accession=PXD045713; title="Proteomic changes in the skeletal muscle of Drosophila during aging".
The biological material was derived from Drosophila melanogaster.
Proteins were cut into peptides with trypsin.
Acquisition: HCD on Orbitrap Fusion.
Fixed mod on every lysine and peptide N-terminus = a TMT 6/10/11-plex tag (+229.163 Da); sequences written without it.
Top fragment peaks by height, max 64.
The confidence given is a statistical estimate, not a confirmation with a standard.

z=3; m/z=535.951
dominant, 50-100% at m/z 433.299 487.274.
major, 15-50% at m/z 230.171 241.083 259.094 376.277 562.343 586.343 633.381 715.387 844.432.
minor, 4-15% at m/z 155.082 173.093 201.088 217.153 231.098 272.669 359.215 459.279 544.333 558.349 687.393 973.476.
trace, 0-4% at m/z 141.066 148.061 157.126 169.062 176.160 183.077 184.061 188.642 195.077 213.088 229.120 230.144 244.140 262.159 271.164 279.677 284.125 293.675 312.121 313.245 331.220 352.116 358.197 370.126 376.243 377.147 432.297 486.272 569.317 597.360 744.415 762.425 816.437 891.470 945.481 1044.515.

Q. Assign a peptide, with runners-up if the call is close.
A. EQVEEEAEGK
Chance of being right: 0.99

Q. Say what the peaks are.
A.
- int EA-CO, 173.093
- int EA-H2O, 183.077
- y1++, 188.642
- int EA, 201.088
- y2++, 217.153
- int VE, 229.120
- tag ion, 230.171
- int EE-CO, 231.098
- int EE-H2O, 241.083
- int EE, 259.094
- y3-H2O++, 272.669
- a1, 331.220
- b1, 359.215
- y1, 376.277
- y2, 433.299
- a2, 459.279
- b2, 487.274
- y3-H2O, 544.333
- a3, 558.349
- y3, 562.343
- b3-NH3, 569.317
- b3, 586.343
- y4, 633.381
- a4, 687.393
- b4, 715.387
- y5-H2O, 744.415
- y5, 762.425
- a5, 816.437
- b5, 844.432
- y6, 891.470
- a6, 945.481
- b6, 973.476
- b7, 1044.515

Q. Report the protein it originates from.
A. Myosin heavy chain, muscle (Mhc, P05661), residues 1344 to 1353; it is shared, with other genes numbering 1.

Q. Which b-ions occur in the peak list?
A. b1, b2, b3, b4, b5, b6 and b7.

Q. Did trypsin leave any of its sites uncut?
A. Missed cleavages: none.

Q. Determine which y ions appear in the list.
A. y1, y2, y3, y4, y5 and y6.